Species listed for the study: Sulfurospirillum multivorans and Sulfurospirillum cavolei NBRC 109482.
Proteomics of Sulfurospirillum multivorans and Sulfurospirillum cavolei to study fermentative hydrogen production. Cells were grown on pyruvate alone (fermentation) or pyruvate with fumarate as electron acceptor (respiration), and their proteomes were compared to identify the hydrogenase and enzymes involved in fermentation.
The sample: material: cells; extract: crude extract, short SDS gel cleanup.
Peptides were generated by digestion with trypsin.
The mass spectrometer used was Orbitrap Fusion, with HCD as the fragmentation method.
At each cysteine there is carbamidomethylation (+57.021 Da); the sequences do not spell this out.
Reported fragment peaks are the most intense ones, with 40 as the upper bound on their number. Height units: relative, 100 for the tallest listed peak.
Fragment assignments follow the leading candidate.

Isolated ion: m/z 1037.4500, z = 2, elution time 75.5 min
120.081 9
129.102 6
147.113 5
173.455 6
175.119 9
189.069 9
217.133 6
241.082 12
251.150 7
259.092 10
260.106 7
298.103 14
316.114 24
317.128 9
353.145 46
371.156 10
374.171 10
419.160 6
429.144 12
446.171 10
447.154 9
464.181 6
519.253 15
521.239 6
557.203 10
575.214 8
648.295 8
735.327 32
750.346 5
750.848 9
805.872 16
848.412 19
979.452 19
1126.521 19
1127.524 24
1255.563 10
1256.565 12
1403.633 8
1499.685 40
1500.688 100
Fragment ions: 120.08 -> immonium F, 175.12 -> y1, 189.07 -> GM internal, 241.08 -> b2-H2O, 259.09 -> b2, 260.11 -> MQ internal, 298.10 -> b3-H2O, 316.11 -> b3, 317.13 -> GMQ internal, 374.17 -> PFE internal, 419.16 -> a4, 429.14 -> b4-H2O, 446.17 -> EGMQ internal, 447.15 -> b4, 519.25 -> y4, 521.24 -> PFEF internal, 557.20 -> b5-H2O, 575.21 -> b5, 648.30 -> y5, 735.33 -> y6, 750.35 -> y12++, 750.85 -> y12++ isotope, 848.41 -> y7, 979.45 -> y8, 1126.52 -> y9, 1127.52 -> y9 isotope, 1255.56 -> y10, 1256.57 -> y10 isotope, 1499.69 -> y12
Leading candidate: EEGMQPFEFMLSESQER
Assignment confidence: confident
Mass error: +1.7 ppm | Matched intensity: 64% | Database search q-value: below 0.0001 | Observed mass: 2072.885 Da | Order taken from the database: P6-F7, S14-E16